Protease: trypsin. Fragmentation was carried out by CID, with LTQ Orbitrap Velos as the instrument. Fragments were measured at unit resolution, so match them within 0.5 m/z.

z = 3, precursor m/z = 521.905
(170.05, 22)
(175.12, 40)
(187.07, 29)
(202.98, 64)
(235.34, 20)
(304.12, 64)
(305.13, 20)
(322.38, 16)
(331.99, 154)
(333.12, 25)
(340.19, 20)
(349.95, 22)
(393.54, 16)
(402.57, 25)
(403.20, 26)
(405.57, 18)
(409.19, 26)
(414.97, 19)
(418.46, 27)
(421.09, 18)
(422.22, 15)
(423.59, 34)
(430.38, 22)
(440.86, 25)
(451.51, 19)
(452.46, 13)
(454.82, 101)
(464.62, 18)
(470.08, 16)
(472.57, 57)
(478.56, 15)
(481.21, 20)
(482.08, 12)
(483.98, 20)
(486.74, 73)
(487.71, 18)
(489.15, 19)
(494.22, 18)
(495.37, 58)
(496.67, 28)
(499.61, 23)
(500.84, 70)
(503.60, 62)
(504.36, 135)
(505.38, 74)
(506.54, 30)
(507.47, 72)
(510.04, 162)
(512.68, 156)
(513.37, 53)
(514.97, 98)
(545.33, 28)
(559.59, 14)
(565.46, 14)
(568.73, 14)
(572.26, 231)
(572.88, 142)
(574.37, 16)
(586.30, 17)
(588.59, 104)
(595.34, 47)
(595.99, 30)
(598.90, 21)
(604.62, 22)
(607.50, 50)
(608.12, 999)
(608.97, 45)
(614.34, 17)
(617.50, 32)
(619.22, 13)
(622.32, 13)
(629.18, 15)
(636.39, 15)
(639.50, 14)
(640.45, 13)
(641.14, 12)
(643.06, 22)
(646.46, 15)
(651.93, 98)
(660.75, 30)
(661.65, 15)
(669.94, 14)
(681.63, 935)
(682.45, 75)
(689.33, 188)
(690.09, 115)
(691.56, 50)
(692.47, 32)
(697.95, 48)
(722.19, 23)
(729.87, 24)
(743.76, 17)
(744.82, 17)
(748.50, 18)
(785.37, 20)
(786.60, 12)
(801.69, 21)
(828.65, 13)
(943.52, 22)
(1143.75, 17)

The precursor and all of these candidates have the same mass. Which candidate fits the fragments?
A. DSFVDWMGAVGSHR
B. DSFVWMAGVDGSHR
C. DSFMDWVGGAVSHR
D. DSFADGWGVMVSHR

The answer is D, DSFADGWGVMVSHR.

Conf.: 99%
Labelled peaks: 202.98 -> b2, 331.99 -> b3-H2O, 403.20 -> b4-H2O, 454.82 -> y12+++, 481.21 -> y4-NH3, 514.97 -> y9++, 572.26 -> y10++, 608.12 -> y11++, 681.63 -> y12++, 785.37 -> y7